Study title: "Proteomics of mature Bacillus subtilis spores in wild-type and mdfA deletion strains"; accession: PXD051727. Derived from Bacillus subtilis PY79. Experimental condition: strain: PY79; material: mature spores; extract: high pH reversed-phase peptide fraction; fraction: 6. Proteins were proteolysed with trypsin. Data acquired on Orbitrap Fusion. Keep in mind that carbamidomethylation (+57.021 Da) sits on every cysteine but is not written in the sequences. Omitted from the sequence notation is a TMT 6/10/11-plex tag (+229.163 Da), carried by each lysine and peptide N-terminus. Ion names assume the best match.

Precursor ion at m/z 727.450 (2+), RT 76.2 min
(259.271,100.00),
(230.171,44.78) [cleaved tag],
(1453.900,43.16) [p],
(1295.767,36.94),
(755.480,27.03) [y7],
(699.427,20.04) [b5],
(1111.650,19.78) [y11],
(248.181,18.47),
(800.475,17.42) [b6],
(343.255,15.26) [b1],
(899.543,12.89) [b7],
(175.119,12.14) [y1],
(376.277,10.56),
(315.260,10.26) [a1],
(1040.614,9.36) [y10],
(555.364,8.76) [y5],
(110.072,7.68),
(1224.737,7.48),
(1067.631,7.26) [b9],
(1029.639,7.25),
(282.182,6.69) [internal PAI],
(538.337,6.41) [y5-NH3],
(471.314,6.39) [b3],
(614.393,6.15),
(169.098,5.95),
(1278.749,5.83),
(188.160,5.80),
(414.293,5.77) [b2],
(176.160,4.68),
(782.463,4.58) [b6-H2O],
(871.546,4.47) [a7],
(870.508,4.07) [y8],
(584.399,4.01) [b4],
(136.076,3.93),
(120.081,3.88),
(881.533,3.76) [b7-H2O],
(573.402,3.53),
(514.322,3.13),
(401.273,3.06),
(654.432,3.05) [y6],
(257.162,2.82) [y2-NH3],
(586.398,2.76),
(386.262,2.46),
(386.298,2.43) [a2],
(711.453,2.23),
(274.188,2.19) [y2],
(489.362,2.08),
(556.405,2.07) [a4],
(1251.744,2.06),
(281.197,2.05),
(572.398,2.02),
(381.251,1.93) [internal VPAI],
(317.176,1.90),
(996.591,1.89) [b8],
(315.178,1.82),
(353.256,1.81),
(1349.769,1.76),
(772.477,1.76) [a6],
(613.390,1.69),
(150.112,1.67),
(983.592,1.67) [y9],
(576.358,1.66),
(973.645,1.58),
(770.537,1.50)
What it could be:
* LAGLDTVPAIVR (99%)
PTMs: only the fixed ones
Elemental formula: C63[13C]4H117N16[15N]O18
Intensity explained: 54%
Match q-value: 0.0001
Species: Bacillus subtilis
Observed mass: 1452.885 Da